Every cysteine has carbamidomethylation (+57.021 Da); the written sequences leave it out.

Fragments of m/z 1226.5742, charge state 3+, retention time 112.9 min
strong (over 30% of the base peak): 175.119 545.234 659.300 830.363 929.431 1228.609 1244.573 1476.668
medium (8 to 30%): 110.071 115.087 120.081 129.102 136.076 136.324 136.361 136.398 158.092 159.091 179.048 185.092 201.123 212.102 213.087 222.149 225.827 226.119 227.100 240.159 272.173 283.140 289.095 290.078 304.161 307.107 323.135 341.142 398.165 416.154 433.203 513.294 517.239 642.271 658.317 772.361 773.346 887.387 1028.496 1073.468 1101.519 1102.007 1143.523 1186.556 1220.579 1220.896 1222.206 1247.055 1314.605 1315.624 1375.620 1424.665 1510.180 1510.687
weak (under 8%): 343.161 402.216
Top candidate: DPQGFINDWLQSQCRDLKTMTDVVGNPEEER
Chance of being right: 90%
Calculated mass: 3676.6886 Da; Matched intensity: 74%; Bond coverage: 22 of 30; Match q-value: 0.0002; Source protein: SWI/SNF-related matrix-associated actin-dependent regulator of chromatin subfamily D member 1 (SMARCD1, Q96GM5); Measured neutral mass: 3676.701 Da; Stretches of unproven order: D1-P2, S12-K18, P27-E28
Interpreted peaks: 120.08 F immonium; 158.09 y1-NH3; 159.09 W immonium; 175.12 y1; 185.09 a2; 212.10 internal-NP; 213.09 b2; 226.12 internal-PQ; 227.10 internal-PE; 283.14 internal-PQG; 289.10 internal-QC; 304.16 y2; 323.14 b3-H2O; 341.14 b3; 343.16 internal-IND; 398.17 b4; 416.15 internal-NDW; 433.20 y3; 517.24 a5; 545.23 b5; 642.27 y5-NH3; 658.32 b6; 659.30 y5; 772.36 b7; 773.35 y6; 830.36 y7; 887.39 b8; 929.43 y8; 1028.50 y9; 1073.47 b9; 1101.52 b18²⁺; 1143.52 y10; 1186.56 b10; 1220.90 p-NH3³⁺; 1244.57 y11; 1314.61 b11; 1375.62 y12; 1424.67 b24²⁺; 1476.67 y13; 1510.69 y25²⁺

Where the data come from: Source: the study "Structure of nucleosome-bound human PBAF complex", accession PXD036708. The specimen is from Homo sapiens. PBAF (expressed in Expi293F cells) mixed 1:1 with acetylated nucleosome plus ADP-BeF3, cross-linked with DSS, acetone precipitated, reduced, alkylated, trypsin digested, C18 desalted; EASY-nLC, Q Exactive DDA, pLink2 analysis. Sample details: strain: Expi293F; material: purified recombinant PBAF complex bound to acetylated nucleosome; treatment: DSS cross-linking with ADP-BeF3. enzyme=trypsin. The instrument in this experiment was Q Exactive; ions were fragmented by HCD.